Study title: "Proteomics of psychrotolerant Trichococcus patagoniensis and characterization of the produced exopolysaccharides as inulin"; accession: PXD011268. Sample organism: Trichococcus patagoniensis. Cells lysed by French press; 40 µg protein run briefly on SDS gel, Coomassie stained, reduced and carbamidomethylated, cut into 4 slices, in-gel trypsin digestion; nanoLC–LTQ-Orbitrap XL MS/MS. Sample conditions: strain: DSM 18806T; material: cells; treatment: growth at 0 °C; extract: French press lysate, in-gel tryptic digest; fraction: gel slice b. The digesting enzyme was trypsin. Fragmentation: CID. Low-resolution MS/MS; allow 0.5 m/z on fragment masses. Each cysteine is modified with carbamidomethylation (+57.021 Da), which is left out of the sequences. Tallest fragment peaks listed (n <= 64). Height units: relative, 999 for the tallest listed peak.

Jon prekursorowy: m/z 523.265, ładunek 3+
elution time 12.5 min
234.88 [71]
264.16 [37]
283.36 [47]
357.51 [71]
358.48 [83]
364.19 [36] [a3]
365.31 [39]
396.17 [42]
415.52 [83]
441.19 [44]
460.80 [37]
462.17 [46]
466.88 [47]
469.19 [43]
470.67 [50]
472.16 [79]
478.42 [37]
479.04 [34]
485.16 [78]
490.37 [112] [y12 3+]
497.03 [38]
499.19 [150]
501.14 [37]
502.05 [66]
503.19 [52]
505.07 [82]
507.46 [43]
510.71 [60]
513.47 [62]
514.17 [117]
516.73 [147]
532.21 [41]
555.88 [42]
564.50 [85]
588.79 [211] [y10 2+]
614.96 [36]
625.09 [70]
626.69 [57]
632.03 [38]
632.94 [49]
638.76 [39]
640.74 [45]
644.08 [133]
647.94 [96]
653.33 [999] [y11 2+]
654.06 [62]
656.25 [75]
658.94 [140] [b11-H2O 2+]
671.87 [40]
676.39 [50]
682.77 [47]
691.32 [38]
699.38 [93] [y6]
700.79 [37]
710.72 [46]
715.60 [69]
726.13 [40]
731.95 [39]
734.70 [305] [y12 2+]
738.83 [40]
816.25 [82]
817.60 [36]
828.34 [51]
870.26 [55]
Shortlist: {"VYEYANEHKISSK": 0.99}
Explained intensity: 36%
Bond coverage: 4 of 12
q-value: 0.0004
Measured neutral mass: 1566.773 Da
Residues the ladder does not order: Y4-E7, H8-K13